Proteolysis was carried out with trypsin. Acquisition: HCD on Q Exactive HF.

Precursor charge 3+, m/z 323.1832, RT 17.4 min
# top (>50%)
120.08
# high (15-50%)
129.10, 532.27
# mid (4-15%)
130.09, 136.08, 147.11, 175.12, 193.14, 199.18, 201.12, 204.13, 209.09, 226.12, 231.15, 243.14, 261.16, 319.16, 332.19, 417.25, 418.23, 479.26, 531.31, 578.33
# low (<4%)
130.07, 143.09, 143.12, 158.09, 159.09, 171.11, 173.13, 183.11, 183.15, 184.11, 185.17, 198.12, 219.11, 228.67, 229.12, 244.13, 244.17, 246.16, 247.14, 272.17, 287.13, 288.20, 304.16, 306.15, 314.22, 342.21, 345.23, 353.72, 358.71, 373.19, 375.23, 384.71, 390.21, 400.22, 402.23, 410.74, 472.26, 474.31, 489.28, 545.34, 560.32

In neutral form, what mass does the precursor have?
966.528 Da, i.e. (m/z − 1.00728) × 3.

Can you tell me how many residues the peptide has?
Peptide length = 8 residues.

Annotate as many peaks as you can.
147.11 = y1 +K; 261.16 = y2 +N; 332.19 = y3 +A; 479.26 = y4 +F; 578.33 = y5 +V; 353.72 = y6^2+ +K; 410.74 = y7^2+ +N; 390.21 = b3 +FNK; 489.28 = b4 +V; 129.10 = y1-18; 130.09 = y1-17; 243.14 = y2-18; 244.13 = y2-17; 402.23 = y7-17^2+; 373.19 = b3-17; 219.11 = internal FA; 247.14 = internal VF; 342.21 = internal NKV; 120.08 = imm(F)

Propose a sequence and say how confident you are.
{"FNKVFANK": "confident, 99%"}

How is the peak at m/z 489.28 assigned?
m/z 489.28 is assigned as b4, that is, the first 4 residues (FNKV), charge 1+.

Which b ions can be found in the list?
b3 and b4.

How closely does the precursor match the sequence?
m/z (calc) = 323.1835; error = -1.0 ppm.